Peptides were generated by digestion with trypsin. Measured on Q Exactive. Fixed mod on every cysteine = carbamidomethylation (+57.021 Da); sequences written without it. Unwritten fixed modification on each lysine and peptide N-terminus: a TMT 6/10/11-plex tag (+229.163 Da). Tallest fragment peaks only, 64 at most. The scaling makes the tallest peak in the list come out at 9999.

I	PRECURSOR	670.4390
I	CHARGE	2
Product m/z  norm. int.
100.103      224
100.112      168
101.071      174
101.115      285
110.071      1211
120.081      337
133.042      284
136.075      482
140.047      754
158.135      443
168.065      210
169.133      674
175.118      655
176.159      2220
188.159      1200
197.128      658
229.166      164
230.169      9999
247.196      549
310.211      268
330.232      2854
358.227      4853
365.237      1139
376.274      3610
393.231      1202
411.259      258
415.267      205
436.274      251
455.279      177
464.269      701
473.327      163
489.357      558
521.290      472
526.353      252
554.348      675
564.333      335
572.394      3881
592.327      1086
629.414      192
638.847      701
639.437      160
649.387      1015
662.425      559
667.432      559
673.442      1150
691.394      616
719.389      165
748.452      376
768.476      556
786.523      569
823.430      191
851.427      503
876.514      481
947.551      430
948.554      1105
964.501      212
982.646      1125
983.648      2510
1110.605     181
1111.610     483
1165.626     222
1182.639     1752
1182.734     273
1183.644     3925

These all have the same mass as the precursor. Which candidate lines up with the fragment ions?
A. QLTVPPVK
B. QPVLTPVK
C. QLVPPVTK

Option B, QPVLTPVK.

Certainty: secure
Annotation:
immonium Q	101.071
intact tag	230.169
internal PVL	310.211
a1	330.232
b1	358.227
y1	376.274
internal PVLT	411.259
b2	455.279
a3	526.353
b3	554.348
y3	572.394
a4	639.437
b4	667.432
y4	673.442
b5	768.476
y5	786.523
y7	982.646